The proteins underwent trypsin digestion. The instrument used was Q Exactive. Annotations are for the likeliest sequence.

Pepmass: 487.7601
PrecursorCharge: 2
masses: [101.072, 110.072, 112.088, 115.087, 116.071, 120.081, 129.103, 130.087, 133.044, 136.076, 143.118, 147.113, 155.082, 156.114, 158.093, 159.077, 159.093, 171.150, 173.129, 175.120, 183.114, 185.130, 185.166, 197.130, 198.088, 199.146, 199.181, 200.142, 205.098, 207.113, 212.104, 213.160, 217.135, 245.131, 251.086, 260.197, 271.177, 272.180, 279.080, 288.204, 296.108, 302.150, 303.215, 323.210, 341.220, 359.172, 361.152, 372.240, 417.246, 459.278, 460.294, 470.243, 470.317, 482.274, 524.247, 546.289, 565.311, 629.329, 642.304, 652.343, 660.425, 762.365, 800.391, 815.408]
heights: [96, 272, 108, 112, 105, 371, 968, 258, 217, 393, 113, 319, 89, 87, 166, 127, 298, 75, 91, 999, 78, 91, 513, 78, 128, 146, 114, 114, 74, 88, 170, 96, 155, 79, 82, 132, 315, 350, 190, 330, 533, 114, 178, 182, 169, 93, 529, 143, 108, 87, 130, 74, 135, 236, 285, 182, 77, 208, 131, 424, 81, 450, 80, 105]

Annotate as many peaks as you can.
m/z 175.12: y1
m/z 288.20: y2
m/z 417.25: y3
m/z 546.29: y4
m/z 762.37: y6
m/z 213.16: b2
m/z 158.09: y1-17
m/z 271.18: y2-17
m/z 185.17: a2
m/z 112.09: imm R-17

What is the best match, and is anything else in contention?
VITDEELR (very high)

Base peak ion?
m/z 175.120 is due to y1, that is, the last residue (R), charge 1+.

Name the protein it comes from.
Phosphatidate cytidylyltransferase, mitochondrial (NCU04429, Q7RZ45), residues 184 to 191.

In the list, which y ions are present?
y1, y2, y3, y4 and y6.